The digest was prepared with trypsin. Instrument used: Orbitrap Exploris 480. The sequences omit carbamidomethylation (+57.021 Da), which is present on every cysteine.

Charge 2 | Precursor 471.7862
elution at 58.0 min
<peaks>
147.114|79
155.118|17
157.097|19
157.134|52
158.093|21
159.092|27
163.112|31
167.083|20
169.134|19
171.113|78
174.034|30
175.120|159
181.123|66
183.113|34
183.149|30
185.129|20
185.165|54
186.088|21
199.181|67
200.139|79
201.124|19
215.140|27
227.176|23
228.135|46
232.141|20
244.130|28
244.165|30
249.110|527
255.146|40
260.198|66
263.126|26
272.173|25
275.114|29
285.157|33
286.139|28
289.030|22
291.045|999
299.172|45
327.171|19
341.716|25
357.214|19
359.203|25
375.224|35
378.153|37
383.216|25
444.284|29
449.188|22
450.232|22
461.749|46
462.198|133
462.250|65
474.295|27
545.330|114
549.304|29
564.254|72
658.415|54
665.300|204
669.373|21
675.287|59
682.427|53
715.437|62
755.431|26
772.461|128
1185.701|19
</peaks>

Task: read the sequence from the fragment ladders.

Precursor: m/z 471.7862; charge: 2+; neutral mass: 941.558 Da.

Beginning at water plus a proton (19.018), read the y ions from the C-terminus:
y1 147.114: +128.096 = K
y2 260.198: +113.084 = L/I
y3 375.224: +115.026 = D
y4 474.295: +99.071 = V
y5 545.330: +71.035 = A
y6 658.415: +113.085 = L/I
y7 772.461: +114.046 = N
Difference between MH+ and the last y ion: 170.10 = a gap, perhaps A + V, or G + L/I

We read the b series from the N-terminus, starting from a proton (1.007):
b2 171.113: +170.106 = a gap, perhaps A + V, or G + L/I
b3 285.157: +114.044 = N

Result: (170.106 Da)NLAVDLK, incomplete where a mass is shown. I and L are not distinguished.

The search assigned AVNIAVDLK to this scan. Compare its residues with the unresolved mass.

170.106 Da is AV, whose residues add up to 170.106.
The peptide's calculated mass is 941.555 Da.

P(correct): 0.99
Assignments:
147.114  y1
260.198  y2
375.224  y3
474.295  y4
545.330  y5
658.415  y6
772.461  y7
171.113  b2
285.157  b3
357.214  y3-H2O
755.431  y7-NH3